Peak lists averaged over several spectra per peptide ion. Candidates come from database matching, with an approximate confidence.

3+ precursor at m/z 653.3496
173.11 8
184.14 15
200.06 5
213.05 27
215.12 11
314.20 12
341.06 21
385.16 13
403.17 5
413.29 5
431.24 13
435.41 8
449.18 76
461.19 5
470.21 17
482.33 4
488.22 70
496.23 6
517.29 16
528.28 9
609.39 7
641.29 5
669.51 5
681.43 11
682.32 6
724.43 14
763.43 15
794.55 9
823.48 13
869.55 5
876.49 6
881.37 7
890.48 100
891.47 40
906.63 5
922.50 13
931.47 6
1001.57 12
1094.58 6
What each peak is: 403.17 = y3 | 517.29 = y4 | 341.06 = y5 2+ | 890.48 = y7 | 314.20 = b3 | 413.29 = b4 | 528.28 = b5 | 869.55 = b9 | 435.41 = b9 2+ | 906.63 = b17 2+ | 1001.57 = y8-NH3 | 724.43 = b7-NH3 | 794.55 = b8-H2O | 922.50 = b10-H2O | 173.11 = a2 | 385.16 = y3-H2O or a4 | 891.47 = y7 isotope
Rank 1: LSIVDVNAGAQPLYNQQK
Chance of being right: 99%
Elemental formula: C86H140N24O28 | Matched intensity: 47% | Cleavages seen: 9 of 17 | Source protein: Asparagine synthetase B [glutamine-hydrolyzing] (asnB, P22106) | Protein positions: 51-68 | Organism: Escherichia coli

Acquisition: Sample species: Escherichia coli. Frag. method: HCD. Fragment masses are of low resolution, good to about 0.5 m/z.